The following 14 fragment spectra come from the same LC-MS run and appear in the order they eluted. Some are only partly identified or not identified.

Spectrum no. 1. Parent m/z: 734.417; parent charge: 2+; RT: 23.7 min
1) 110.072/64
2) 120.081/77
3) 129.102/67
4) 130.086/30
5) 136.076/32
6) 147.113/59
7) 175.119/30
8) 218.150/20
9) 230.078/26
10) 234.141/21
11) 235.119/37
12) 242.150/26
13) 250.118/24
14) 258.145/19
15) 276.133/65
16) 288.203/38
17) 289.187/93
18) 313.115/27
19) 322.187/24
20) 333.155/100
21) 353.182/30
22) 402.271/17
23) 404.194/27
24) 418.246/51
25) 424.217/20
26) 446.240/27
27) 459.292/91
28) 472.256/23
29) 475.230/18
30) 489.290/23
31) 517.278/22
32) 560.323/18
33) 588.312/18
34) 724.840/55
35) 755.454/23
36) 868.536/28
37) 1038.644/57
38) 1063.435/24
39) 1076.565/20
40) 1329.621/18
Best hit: NN[+0.9840]TVGLIQLNRPK (60%); N[+0.9840]NTVGLIQLNRPK (25%)
Protein match: Enoyl-CoA hydratase, mitochondrial (ECHS1, P30084); Residues: 44-56
Peak labels for the leading candidate: y(1)-H2O at 129.102; y(1) at 147.113; y(9) at 1038.644; y(1)-NH3 at 130.086; y(7) at 868.536; b(3)-H2O at 313.115; b(2) at 230.078; y(6) at 755.454

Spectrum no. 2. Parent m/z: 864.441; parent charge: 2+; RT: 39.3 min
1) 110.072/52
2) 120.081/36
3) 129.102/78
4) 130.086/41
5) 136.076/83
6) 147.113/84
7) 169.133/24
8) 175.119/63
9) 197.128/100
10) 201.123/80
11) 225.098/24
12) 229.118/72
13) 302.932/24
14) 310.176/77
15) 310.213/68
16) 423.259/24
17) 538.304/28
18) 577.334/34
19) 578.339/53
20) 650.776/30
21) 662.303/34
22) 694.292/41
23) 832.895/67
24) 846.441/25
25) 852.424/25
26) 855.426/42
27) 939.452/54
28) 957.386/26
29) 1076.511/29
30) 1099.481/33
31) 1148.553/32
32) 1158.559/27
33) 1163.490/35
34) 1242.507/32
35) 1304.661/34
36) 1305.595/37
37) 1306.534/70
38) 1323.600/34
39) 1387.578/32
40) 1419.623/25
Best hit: [+26.0157]-LGLLDNHSSEFNVTR (85%)
PTMs: an acetaldehyde adduct on the N-terminus; Protein match: Lon protease homolog, mitochondrial (LONP1, P36776); Residues: 445-459; Stretches of unproven order: L1-G2, D5-N6, S9-T14
Peak labels: b(2) at 197.128; b(3) at 310.213; y(1) at 175.119; y(8) at 939.452; Imm-H at 110.072; prec-H2O++ at 855.426; y(11) at 1305.595; Imm-F at 120.081; y(9) at 1076.511; y(7) at 852.424; a(2) at 169.133

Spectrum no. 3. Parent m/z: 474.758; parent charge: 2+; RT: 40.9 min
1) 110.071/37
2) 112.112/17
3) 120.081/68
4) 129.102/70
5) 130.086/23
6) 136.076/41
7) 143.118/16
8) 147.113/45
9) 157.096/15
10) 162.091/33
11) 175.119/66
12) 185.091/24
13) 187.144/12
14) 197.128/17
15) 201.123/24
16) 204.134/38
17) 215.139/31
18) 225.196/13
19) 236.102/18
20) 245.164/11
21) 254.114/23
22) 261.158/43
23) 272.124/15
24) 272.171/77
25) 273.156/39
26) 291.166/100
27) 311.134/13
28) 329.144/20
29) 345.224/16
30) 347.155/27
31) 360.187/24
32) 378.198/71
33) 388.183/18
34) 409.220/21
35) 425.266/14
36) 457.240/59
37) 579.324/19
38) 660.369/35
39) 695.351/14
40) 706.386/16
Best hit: [+42.0106]-SLDLVTMK (35%)
Peak labels: y(1)-H2O at 129.102; y(1) at 147.113; a(2) at 215.139; y(1)-NH3 at 130.086; y(6) at 706.386

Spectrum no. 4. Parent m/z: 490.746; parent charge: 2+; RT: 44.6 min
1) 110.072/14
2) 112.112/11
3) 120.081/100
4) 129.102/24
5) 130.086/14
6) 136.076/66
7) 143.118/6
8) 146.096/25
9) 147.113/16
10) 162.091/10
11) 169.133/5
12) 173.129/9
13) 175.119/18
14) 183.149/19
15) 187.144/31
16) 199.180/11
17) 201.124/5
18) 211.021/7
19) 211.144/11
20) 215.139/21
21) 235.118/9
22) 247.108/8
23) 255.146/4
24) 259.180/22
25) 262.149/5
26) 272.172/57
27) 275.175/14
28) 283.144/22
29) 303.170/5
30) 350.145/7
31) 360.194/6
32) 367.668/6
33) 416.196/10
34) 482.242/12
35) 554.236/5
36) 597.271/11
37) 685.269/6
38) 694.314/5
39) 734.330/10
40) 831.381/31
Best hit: [+26.0157]-IFGSYDPR (40%)
Peak labels: Imm-F at 120.081; Imm-Y at 136.076; y(2) at 272.172; a(2) at 259.180; y(1) at 175.119; prec-NH3++ at 482.242; a(1) at 112.112; y(6) at 694.314; y(2)-NH3 at 255.146

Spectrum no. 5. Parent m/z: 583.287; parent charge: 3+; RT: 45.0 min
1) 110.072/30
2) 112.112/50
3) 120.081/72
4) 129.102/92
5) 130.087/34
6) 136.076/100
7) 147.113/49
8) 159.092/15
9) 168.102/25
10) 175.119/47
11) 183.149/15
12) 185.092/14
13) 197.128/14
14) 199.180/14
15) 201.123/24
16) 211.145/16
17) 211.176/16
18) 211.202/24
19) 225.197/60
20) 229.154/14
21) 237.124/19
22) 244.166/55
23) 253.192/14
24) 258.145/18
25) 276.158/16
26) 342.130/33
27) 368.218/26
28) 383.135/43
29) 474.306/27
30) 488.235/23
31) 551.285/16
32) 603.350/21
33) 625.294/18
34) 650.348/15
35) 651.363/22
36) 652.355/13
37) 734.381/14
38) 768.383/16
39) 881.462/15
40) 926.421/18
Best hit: [+26.0157]-LLDPEDISVDHPDEK (85%)
PTMs: an acetaldehyde adduct on the N-terminus; Protein match: Spectrin beta chain, non-erythrocytic 1 (SPTBN1, Q01082); Residues: 250-264; Stretches of unproven order: L1-L2, P4-I7, S8-D10, P12-D13
Peak labels: y(1)-H2O at 129.102; a(2) at 225.197; a(1) at 112.112; y(1) at 147.113; y(1)-NH3 at 130.087; internal-DPE at 342.130; Imm-H at 110.072; b(3) at 368.218; y(4) at 488.235; y(8) at 926.421; y(2)-H2O at 258.145; y(5) at 625.294; y(2) at 276.158; b(2) at 253.192

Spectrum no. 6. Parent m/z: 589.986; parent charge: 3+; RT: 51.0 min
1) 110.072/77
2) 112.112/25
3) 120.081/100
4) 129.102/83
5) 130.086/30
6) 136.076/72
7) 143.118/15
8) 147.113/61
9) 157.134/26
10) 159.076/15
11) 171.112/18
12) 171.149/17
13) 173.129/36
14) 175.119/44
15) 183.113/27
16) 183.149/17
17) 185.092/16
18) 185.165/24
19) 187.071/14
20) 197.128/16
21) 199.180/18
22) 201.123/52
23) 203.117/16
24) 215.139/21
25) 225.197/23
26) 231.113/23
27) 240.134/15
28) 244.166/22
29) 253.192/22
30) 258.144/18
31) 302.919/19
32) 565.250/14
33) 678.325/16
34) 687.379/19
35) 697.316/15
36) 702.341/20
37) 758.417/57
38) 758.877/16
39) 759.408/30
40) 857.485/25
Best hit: [+26.0157]-FGTVLTEHVAAAELGAR (35%)
Peak labels: Imm-F at 120.081; Imm-H at 110.072; y(8) at 758.417; y(1) at 175.119; y(9) at 857.485; b(2) at 231.113; y(7) at 687.379; internal-GTV at 258.144; a(2) at 203.117; internal-GTV-H2O at 240.134

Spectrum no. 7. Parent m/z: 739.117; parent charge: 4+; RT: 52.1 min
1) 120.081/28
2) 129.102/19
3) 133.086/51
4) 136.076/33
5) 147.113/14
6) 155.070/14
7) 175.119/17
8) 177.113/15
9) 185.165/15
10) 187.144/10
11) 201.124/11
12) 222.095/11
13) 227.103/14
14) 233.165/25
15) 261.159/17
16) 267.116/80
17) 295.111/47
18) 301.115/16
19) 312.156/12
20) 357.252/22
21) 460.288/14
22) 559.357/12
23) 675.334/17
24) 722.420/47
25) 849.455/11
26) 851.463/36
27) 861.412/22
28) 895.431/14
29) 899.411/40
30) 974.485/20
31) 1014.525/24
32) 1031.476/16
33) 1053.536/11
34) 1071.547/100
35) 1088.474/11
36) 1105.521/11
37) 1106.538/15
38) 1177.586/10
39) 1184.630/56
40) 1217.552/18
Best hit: unassigned

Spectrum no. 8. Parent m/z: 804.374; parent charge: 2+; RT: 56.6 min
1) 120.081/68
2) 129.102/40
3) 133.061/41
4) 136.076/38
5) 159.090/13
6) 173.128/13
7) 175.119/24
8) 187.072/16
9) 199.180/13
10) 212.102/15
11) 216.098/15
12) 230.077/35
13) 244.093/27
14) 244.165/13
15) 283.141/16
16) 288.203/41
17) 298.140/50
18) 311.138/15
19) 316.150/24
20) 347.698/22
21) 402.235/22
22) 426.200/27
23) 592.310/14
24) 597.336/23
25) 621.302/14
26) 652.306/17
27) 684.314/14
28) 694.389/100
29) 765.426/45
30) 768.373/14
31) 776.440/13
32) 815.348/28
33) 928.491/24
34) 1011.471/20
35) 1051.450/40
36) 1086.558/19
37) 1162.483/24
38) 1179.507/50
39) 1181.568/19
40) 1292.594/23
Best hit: DSLLQD[-18.0106]GEFSMDLR (55%); DSLLQDGE[-18.0106]FSMDLR (35%)
Protein match: Profilin-1 (PFN1, P07737); Residues: 76-89
Peak labels for the leading candidate: Imm-F at 120.081; y(10) at 1179.507; b(3)-H2O at 298.140; y(2) at 288.203; y(9) at 1051.450; y(10)-NH3 at 1162.483; y(1) at 175.119; b(3) at 316.150; y(11) at 1292.594; y(5) at 621.302; y(6) at 768.373

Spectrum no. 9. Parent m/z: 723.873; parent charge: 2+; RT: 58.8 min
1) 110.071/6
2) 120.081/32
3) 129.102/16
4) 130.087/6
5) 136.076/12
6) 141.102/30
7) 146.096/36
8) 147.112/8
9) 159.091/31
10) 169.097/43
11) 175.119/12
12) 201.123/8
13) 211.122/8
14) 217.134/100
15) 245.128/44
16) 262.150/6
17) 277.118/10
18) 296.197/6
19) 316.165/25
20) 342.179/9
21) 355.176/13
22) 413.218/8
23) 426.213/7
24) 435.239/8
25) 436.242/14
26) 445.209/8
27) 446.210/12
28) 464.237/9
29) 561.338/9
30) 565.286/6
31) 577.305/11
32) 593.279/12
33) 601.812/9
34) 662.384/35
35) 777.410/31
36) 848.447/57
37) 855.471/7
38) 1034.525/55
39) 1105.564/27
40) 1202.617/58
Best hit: [+26.0157]-AFPAWADTSVLSR (85%)
PTMs: an acetaldehyde adduct on the N-terminus; Protein match: Methylmalonate-semialdehyde/malonate-semialdehyde dehydrogenase [acylating], mitochondrial (ALDH6A1, Q02252); Residues: 89-101; Stretches of unproven order: A1-F2, S9-L11
Peak labels: a(2) at 217.134; y(11) at 1202.617; y(8) at 848.447; y(9) at 1034.525; b(2) at 245.128; internal-PA at 169.097; y(6) at 662.384; Imm-F at 120.081; y(7) at 777.410; Imm-W at 159.091; internal-PA-CO at 141.102; y(10) at 1105.564; internal-FPA at 316.165; internal-PAW at 355.176; y(1) at 175.119; b(3) at 342.179; y(5) at 561.338; y(11)++ at 601.812; internal-LS at 201.123; b(4) at 413.218; internal-PAWA at 426.213; y(2) at 262.150

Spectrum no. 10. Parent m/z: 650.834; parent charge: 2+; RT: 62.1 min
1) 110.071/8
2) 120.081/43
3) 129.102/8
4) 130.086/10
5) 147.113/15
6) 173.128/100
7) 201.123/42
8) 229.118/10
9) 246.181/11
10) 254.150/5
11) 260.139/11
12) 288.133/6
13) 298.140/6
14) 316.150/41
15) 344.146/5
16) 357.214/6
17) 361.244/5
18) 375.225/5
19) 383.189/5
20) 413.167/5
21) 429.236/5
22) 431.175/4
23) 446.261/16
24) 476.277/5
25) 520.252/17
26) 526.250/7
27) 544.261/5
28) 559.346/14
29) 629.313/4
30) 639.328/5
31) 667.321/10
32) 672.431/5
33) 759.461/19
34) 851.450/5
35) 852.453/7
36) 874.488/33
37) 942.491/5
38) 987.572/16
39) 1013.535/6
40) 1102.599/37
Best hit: [+26.0157]-NFATSLYSMIK (40%)
Peak labels: Imm-F at 120.081; y(1) at 147.113; a(2) at 260.139; y(1)-NH3 at 130.086; y(1)-H2O at 129.102; b(2) at 288.133; y(9) at 1013.535; y(8) at 942.491

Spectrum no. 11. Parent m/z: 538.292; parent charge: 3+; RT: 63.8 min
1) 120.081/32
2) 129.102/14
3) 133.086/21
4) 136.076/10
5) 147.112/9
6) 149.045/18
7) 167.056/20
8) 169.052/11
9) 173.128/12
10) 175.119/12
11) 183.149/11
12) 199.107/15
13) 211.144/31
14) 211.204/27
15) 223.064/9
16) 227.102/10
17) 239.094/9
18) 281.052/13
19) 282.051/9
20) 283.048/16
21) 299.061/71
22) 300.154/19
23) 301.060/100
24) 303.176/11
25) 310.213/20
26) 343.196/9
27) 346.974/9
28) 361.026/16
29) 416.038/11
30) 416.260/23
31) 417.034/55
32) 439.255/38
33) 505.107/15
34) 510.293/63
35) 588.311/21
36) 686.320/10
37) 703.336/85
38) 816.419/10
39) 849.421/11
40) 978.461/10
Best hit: [+26.0157]-LAVEALSSLDGDLAGR (90%)
PTMs: an acetaldehyde adduct on the N-terminus; Protein match: Creatine kinase B-type (CKB, P12277); Residues: 157-172; Stretches of unproven order: L1-A2, L6-S8, G11-D12, A14-G15
Peak labels: y(7) at 703.336; b(5) at 510.293; b(4) at 439.255; b(2) at 211.144; y(4) at 416.260; y(6) at 588.311; b(3) at 310.213; internal-AVE at 300.154; y(1) at 175.119; a(2) at 183.149; y(3) at 303.176; y(8) at 816.419

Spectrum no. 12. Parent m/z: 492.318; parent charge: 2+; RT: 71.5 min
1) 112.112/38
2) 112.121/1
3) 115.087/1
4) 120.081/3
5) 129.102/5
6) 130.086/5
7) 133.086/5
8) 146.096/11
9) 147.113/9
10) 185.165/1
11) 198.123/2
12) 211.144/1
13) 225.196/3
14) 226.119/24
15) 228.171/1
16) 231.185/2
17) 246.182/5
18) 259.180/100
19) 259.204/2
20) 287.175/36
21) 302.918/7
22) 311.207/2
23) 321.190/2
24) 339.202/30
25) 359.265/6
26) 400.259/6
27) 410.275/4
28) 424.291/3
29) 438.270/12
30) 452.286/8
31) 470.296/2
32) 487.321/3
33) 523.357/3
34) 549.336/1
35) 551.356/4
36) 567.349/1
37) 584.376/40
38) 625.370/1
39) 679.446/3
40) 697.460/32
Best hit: [+26.0157]-FIIPQIVK (85%)
PTMs: an acetaldehyde adduct on the N-terminus; Protein match: L-lactate dehydrogenase B chain (LDHB, P07195); Residues: 120-127; Stretches of unproven order: F1-I2
Peak labels: a(2) at 259.180; y(5) at 584.376; b(2) at 287.175; y(6) at 697.460; internal-IPQ at 339.202; internal-PQ at 226.119; internal-PQIV at 438.270; a(1) at 146.096; y(1) at 147.113; internal-IIPQ at 452.286; y(3) at 359.265; b(3) at 400.259; y(1)-H2O at 129.102; y(1)-NH3 at 130.086; y(2) at 246.182; Imm-F at 120.081; y(4) at 487.321; internal-PQ-CO at 198.123; y(4)-NH3 at 470.296; y(5)-NH3 at 567.349; b(5) at 625.370; internal-IP at 211.144; y(2)-H2O at 228.171

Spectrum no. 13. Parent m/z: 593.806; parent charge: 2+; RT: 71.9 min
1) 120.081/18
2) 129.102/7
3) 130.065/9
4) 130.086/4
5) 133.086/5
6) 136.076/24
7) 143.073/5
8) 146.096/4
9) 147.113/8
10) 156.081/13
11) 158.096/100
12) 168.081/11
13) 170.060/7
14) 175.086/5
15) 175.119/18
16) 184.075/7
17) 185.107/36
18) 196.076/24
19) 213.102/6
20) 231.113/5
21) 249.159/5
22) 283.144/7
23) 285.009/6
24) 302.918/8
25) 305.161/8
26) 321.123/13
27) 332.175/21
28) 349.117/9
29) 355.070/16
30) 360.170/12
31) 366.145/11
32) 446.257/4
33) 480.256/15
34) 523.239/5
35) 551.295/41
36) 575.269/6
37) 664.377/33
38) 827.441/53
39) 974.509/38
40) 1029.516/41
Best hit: [+26.0157]-WFYIASAFR (80%)
Peak labels: y(7) at 827.441; y(5) at 551.295; y(8) at 974.509; a(1) at 185.107; y(6) at 664.377; Imm-Y at 136.076; a(2) at 332.175; Imm-F at 120.081; y(1) at 175.119; y(4) at 480.256; b(2) at 360.170; y(2)-NH3 at 305.161; b(1) at 213.102; b(3) at 523.239

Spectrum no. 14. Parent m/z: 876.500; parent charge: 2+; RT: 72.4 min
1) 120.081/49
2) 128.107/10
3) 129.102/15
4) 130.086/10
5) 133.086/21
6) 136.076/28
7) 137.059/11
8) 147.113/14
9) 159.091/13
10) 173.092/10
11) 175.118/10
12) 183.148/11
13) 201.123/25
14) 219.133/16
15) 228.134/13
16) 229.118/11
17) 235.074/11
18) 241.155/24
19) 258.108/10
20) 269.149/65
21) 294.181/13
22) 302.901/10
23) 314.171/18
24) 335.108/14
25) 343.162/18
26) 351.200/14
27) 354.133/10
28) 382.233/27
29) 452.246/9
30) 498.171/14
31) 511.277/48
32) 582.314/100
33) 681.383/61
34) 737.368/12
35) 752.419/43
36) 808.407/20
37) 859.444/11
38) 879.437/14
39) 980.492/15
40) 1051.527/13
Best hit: [+26.0157]-IEIEAVAIQGPLTTASL (40%)
Peak labels: b(5) at 582.314; b(2) at 269.149; b(6) at 681.383; b(4) at 511.277; b(7) at 752.419; b(3) at 382.233; y(2)-H2O at 201.123; a(2) at 241.155; internal-IEA at 314.171; y(2) at 219.133; internal-TA at 173.092

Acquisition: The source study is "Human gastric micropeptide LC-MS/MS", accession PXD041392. Organism of origin: Homo sapiens. Sample details: extract: 3-10 kDa ultrafiltration fraction. Protease: trypsin. Acquisition details: instrument Orbitrap Fusion Lumos, fragmentation HCD.